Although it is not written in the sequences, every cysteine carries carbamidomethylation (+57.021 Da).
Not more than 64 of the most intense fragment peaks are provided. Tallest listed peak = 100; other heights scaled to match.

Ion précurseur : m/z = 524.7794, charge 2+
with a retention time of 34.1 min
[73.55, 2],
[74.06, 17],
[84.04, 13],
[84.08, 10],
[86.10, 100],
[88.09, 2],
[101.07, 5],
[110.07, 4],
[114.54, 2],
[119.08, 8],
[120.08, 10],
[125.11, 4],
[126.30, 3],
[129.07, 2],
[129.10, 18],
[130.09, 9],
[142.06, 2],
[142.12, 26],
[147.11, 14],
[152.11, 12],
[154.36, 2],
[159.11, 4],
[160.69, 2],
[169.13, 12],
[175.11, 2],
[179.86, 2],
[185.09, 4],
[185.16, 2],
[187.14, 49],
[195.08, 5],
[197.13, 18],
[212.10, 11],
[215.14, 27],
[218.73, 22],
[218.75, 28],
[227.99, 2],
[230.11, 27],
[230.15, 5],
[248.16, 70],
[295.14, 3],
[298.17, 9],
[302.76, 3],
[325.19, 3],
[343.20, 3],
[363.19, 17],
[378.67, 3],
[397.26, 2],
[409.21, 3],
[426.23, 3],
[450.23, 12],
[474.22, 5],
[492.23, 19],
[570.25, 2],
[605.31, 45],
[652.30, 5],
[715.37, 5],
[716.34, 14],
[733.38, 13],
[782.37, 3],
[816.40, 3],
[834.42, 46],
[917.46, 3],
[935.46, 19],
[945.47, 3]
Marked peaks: 74.06: T immonium; 84.04: E-18 immonium; 84.08: K-17 immonium; 86.10: L/I immonium; 101.07: Q immonium; 129.10: y1-18; 130.09: y1-17; 147.11: y1; 187.14: a2; 197.13: b2-18; 212.10: int. TQ-18; 215.14: b2; 230.11: int. TQ; 230.15: y2-18; 248.16: y2; 298.17: b3-18; 363.19: y3; 409.21: y7-17^2; 426.23: b4-18; 474.22: y4-18; 492.23: y4; 605.31: y5; 715.37: y6-18; 716.34: y6-17; 733.38: y6; 816.40: y7-18; 834.42: y7; 917.46: y8-18; 935.46: y8
Proposed peptide: LTTQLEDTK [99%]
Modified residues: none; Monoisotopic mass: 1047.5448 Da; Bonds covered: 8 of 8; Measured neutral mass: 1047.544 Da

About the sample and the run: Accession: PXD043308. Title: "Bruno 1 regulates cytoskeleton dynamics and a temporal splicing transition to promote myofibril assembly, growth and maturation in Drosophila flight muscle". The sample analysed here came from Drosophila melanogaster. Recorded for this sample: material: flight muscle. Cleavage enzyme: trypsin. For these measurements the instrument was Q Exactive HF and fragmentation was done by HCD.